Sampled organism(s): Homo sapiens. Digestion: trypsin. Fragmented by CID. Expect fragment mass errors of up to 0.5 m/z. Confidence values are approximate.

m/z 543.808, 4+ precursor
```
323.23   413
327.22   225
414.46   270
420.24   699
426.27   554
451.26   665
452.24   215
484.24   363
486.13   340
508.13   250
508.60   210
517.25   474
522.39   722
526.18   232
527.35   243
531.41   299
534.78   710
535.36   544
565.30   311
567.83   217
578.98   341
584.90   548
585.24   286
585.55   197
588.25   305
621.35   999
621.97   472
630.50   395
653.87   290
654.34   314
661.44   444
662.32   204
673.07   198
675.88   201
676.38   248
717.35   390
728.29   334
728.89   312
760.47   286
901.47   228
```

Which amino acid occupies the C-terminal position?
Lysine, written K.

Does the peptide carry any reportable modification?
Yes, the peptide is modified: a TMTpro tag on the N-terminus and a TMTpro tag on K15.

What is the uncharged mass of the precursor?
2171.203 Da, from (m/z − 1.00728) × 4.

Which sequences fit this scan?
(+304.21)-DPAETLHLSEPLGGK(+304.21)
Match confidence: 0.99
Close rivals: n/a

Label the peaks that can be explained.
{"420.24": "b1", "451.26": "y1", "452.24": "y1 iso1", "486.13": "y11(3+)", "517.25": "b2", "534.78": "b7(2+)", "565.30": "y3", "585.24": "y14(3+)", "588.25": "b3", "621.35": "y9(2+)", "717.35": "b4", "728.29": "y11(2+)"}

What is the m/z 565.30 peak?
m/z 565.30 is y3: the last 3 residues (GGK), charge 1+.

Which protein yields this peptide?
Deaminated glutathione amidase (NIT1, Q86X76), residues 94 to 108.

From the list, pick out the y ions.
y1, y3, y9, y11 and y14.